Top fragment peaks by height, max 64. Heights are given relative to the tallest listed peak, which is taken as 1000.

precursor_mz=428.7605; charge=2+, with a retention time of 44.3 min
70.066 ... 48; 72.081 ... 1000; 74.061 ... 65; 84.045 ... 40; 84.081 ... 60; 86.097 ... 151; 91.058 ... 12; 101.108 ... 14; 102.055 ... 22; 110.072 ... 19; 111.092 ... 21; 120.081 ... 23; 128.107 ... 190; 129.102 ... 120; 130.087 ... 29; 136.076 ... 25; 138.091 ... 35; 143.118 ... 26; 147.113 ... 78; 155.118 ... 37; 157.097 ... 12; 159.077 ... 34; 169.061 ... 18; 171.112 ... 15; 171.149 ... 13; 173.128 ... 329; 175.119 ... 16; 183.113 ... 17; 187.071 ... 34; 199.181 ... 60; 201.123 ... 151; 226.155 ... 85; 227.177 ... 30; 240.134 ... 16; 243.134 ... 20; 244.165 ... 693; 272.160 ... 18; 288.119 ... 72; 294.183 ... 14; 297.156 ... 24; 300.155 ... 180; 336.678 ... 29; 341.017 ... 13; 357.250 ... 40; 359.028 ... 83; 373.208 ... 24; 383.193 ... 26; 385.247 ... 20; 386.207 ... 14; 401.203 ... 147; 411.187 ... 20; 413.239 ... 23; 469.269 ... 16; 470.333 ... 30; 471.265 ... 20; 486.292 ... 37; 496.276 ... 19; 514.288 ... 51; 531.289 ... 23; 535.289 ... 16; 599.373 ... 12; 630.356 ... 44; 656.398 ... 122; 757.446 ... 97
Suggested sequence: VTGELIPK (very high, 99%)
PTMs: none | Calculated monoisotopic mass: 855.5066 Da | Precursor mass error: -0.1 ppm | Explained intensity: 80% | Cleavages seen: 7 of 7 | Order not fixed by the main ion series: none
Interpreted peaks: 72.081 (immonium V), 244.165 (y2), 173.128 (a2), 300.155 (GEL internal), 86.097 (immonium L/I), 201.123 (b2), 401.203 (TGEL internal), 656.398 (y6), 129.102 (y1-H2O), 757.446 (y7), 226.155 (y2-H2O), 147.113 (y1), 288.119 (TGE internal), 74.061 (immonium T), 84.081 (immonium K-NH3), 199.181 (LI-CO internal), 70.066 (immonium P), 357.250 (y3), 84.045 (immonium E-H2O), 159.077 (TG internal), 187.071 (GE internal), 227.177 (LI internal), 470.333 (y4), 130.087 (y1-NH3), 413.239 (GELI internal), 102.055 (immonium E), 243.134 (EL internal), 169.061 (GE-H2O internal), 183.113 (b2-H2O), 240.134 (b3-H2O), 101.108 (immonium K), 599.373 (y5)

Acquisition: The sample analysed here came from Segatella baroniae B14. Experimental condition: strain: B14; material: cells; medium: M2-B. Digest: trypsin. Setup: Q Exactive HF, HCD.